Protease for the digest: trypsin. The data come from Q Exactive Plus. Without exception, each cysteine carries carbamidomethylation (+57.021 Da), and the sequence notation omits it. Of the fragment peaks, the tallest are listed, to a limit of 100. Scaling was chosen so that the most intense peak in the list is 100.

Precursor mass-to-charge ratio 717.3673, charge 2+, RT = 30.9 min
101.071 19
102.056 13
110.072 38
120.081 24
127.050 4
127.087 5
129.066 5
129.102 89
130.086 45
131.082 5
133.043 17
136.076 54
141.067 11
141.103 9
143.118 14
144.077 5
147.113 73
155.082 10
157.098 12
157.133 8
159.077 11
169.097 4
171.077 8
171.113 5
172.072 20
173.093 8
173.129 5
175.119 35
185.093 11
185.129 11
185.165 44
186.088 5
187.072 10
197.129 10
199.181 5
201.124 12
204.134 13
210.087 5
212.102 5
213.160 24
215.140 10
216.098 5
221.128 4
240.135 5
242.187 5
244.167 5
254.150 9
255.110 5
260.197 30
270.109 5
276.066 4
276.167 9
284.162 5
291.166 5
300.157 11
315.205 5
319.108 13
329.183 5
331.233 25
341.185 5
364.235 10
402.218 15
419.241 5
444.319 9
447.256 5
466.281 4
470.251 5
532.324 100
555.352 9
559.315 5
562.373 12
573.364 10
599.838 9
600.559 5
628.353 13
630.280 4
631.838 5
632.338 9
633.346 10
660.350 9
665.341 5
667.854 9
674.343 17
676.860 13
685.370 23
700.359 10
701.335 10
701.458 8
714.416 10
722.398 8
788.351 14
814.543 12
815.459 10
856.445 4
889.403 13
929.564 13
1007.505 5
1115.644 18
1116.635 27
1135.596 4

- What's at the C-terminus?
  Lysine, K.

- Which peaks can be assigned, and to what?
  * 102.056 = Imm-E
* 129.102 = y1-H2O
* 130.086 = y1-NH3
* 144.077 = a2
* 147.113 = y1
* 172.072 = b2
* 242.187 = y2-H2O
* 255.110 = b3-CH4SO
* 260.197 = y2
* 319.108 = b3
* 331.233 = y3
* 444.319 = y4
* 555.352 = y5-H2O
* 573.364 = y5
* 599.838 = y11-CH4SO(2+)
* 628.353 = y12-CH4SO(2+)
* 631.838 = y11(2+)
* 660.350 = y12(2+)
* 685.370 = p-CH4SO(2+)
* 701.458 = y6
* 814.543 = y7
* 929.564 = y8
* 1115.644 = y10

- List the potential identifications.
  #1 NGM[Oxidation]GEDLKEIALK [confident]

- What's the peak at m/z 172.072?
  The peak at m/z 172.072 comes from b2, that is, the first 2 residues (NG), charge 1+.

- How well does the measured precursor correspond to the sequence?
  The deviation from the calculated m/z of 717.3689 is -2.2 ppm.

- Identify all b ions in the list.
  b2 and b3.

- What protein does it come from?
  Adenosine kinase (PHATRDRAFT_51242, B7GCE4), residues 232 to 244.